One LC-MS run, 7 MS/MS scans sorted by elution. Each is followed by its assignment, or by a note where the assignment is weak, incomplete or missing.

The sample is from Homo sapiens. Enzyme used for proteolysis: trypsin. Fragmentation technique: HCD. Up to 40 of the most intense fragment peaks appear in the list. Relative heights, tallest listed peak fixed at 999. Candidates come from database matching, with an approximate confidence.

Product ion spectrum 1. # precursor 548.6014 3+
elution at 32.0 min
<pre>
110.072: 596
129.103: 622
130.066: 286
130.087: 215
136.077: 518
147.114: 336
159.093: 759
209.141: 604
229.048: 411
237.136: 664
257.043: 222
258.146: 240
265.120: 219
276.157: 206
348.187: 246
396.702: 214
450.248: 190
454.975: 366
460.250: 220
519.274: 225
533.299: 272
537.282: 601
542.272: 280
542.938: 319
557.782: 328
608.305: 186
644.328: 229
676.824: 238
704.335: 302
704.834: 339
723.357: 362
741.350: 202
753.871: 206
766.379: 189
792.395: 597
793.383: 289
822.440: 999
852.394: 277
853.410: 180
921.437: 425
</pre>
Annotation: imm H (110.072), y1-H2O (129.103), y2-NH3++ (130.066), y1-NH3 (130.087), y1 (147.114), imm W (159.093), a2 (209.141), b2 (237.136), y2-H2O (258.146), y2 (276.157), y6++ (396.702), b4 (450.248), b5-H2O (519.274), y4 (533.299), b5 (537.282), y5-NH3 (644.328), y11++ (704.335), y11++ isotope (704.834), b6 (723.357), y12++ (753.871), y6 (792.395), b7 (852.394), y7 (921.437)
Candidates, best first:
1. HVVNSWEMQKEEK (very strong, 99%)
Intensity explained: 62%; From protein: Trichoplein keratin filament-binding protein (TCHP, Q9BT92); Order not fixed by the main ion series: V3-N4, M8-Q9, K10-E11

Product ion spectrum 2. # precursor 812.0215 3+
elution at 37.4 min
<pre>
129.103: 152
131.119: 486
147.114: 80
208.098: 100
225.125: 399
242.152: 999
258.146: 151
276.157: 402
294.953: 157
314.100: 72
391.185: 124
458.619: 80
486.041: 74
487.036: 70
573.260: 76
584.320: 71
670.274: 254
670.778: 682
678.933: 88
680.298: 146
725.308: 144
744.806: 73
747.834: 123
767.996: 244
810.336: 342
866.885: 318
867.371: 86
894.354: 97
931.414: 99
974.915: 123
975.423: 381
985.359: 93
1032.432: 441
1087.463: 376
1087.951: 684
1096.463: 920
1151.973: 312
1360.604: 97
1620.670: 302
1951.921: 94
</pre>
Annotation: y1-H2O (129.103), y1 (147.114), b2-NH3 (225.125), b2 (242.152), y2-H2O (258.146), y2 (276.157), y3 (391.185), y11++ (680.298), y12++ (744.806), y13++ (810.336), y14++ (866.885), y7 (894.354), y15++ (931.414), y16++ (974.915), y16++ isotope (975.423), y17++ (1032.432), y18-H2O++ (1087.463), y18-NH3++ (1087.951), y18++ (1096.463), y19-NH3++ (1151.973)
Candidates, best first:
1. LQQDSEIMESSYKEDQMDEK isolated at M+1 (strong, 90%)
Intensity explained: 66%; From protein: GPI-anchor transamidase (PIGK, Q92643); Order not fixed by the main ion series: L1-Q2, S10-K13, E14-M17

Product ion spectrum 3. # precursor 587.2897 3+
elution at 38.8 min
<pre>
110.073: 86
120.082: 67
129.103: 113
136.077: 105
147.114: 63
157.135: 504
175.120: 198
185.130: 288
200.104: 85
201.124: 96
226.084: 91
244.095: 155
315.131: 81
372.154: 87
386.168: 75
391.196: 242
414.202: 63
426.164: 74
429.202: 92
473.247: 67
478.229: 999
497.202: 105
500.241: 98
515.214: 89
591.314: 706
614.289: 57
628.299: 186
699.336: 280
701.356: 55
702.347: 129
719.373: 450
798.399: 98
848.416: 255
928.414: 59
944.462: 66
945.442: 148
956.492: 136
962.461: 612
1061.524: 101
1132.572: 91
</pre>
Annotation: a2 (157.135), y1 (175.120), b2 (185.130), int AQ (200.104), int LS (201.124), int NE-H2O (226.084), int NE (244.095), int DAQ (315.131), int NEQ (372.154), int DAQA (386.168), y3 (391.196), int AVNE (414.202), b4 (429.202), y4 (478.229), b5 (500.241), y5 (591.314), b6 (628.299), b7 (699.336), y6-NH3 (702.347), y6 (719.373), b8 (798.399), y7 (848.416), y8-NH3 (945.442), y8 (962.461), y9 (1061.524), y10 (1132.572)
Candidates, best first:
1. ALEDAQAVNEQLSSER (very strong, 99%)
Intensity explained: 84%; From protein: Centrosomal protein of 131 kDa (CEP131, Q9UPN4); Order not fixed by the main ion series: A1-L2, E3-D4, S14-E15

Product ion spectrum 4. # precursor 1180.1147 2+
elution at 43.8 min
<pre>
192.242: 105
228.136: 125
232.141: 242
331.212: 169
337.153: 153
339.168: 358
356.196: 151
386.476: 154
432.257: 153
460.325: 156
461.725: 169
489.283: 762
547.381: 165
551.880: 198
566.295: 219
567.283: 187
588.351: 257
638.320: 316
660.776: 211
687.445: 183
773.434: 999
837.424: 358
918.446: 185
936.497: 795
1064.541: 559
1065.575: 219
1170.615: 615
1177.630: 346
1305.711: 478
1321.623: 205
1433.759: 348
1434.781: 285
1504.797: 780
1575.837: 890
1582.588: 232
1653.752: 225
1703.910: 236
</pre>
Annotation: b2 (228.136), y2 (232.141), y3 (331.212), b3-NH3 (339.168), b3 (356.196), y4 (432.257), y5 (489.283), b5-H2O (566.295), b5-NH3 (567.283), y6 (588.351), b6-NH3 (638.320), y9 (773.434), b8-NH3 (837.424), y10 (936.497), prec-H2O++ (1170.615), y12 (1177.630), y13 (1305.711), y14 (1433.759), y15 (1504.797), y16 (1575.837), y17 (1703.910)
Candidates, best first:
1. QVQLDAQAAQQLQYGGAVGTVGR isolated at M+1 (strong, 90%)
Intensity explained: 72%; From protein: Toll-interacting protein (TOLLIP, Q9H0E2); Order not fixed by the main ion series: Q1-V2, L4-A6, L12-Q13, G15-A17, G22-R23

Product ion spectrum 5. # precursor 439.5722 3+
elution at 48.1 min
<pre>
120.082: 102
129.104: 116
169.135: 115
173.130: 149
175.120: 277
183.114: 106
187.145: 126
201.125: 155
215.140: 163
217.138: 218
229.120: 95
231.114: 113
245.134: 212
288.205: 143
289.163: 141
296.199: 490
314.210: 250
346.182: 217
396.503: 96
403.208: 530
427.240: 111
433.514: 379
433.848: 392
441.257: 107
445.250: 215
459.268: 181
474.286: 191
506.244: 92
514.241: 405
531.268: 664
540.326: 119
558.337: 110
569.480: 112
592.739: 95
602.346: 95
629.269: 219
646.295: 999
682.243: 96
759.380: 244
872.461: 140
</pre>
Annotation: a2 (173.130), y1 (175.120), b2-H2O (183.114), int TL-CO (187.145), b2 (201.125), int TL (215.140), int LM-CO (217.138), int LD (229.120), int LM (245.134), y2 (289.163), b3-H2O (296.199), b3 (314.210), int TLM (346.182), y3 (403.208), b4-H2O (427.240), b4 (445.250), int TLML (459.268), y4-NH3 (514.241), y4 (531.268), b5-H2O (540.326), b5 (558.337), y5-NH3 (629.269), y5 (646.295), y6 (759.380), y7 (872.461)
Candidates, best first:
1. VTLMLLDQNNR (very strong, 99%)
Intensity explained: 74%; From protein: TNF receptor-associated factor 2 (TRAF2, Q12933); Order not fixed by the main ion series: V1-T2

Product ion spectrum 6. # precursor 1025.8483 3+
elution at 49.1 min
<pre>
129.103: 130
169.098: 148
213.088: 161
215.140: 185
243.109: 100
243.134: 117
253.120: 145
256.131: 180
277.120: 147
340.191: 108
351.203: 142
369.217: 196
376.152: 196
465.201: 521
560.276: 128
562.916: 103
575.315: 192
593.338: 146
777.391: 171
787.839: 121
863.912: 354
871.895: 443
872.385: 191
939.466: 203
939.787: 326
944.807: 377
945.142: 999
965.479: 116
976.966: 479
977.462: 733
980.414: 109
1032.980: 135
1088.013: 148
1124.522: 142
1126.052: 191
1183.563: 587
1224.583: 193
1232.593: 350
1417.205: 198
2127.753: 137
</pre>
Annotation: y1-H2O (129.103), a2 (215.140), b2 (243.134), int PAS (256.131), b3 (340.191), int LPAS (369.217), y6 (560.276), b6-H2O (593.338), y15++ (787.839), y17++ (871.895), y28+++ (945.142), y19++ (976.966), y19++ isotope (977.462), y22++ (1126.052), y23++ (1183.563), y24-NH3++ (1224.583), y28++ (1417.205)
Candidates, best first:
1. ELPASLVN(+0.98)GLQPLPAHQENGFSTNGPSGDK (weak, 55%)
2. ELPASLVNGLQPLPAHQENGFSTNGPSGDK isolated at M+1 (very weak, 30%)
Deamidation and a 13C precursor both add about 1 Da.
From protein: MAP7 domain-containing protein 1 (MAP7D1, Q3KQU3)

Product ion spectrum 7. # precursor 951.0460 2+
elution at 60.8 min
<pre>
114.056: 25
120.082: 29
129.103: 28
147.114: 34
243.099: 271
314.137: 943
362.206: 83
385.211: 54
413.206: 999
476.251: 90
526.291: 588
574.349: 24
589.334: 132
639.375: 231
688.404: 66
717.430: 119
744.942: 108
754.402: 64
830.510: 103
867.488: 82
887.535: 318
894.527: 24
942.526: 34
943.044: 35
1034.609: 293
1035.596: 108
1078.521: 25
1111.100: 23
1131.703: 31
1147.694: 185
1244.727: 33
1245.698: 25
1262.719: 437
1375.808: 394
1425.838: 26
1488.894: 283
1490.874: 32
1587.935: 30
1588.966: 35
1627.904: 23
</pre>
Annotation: b1 (114.056), imm F (120.082), y1-H2O (129.103), y1 (147.114), b2 (243.099), b3 (314.137), y3 (362.206), a4 (385.211), b4 (413.206), y4 (476.251), b5 (526.291), y10++ (574.349), y5 (589.334), b6 (639.375), y12++ (688.404), y6 (717.430), y13++ (744.942), b7 (754.402), y7 (830.510), b8 (867.488), y8 (887.535), y16++ (894.527), prec-NH3++ (942.526), y9 (1034.609), y10 (1147.694), y11-NH3 (1245.698), y11 (1262.719), y12 (1375.808), b13 (1425.838), y13 (1488.894)
Candidates, best first:
1. (+42.01)-AEAVLIDLFGLKLNSQK (very strong, 99%)
Intensity explained: 94%; From protein: Purine nucleoside phosphorylase LACC1 (LACC1, Q8IV20); Order not fixed by the main ion series: S15-Q16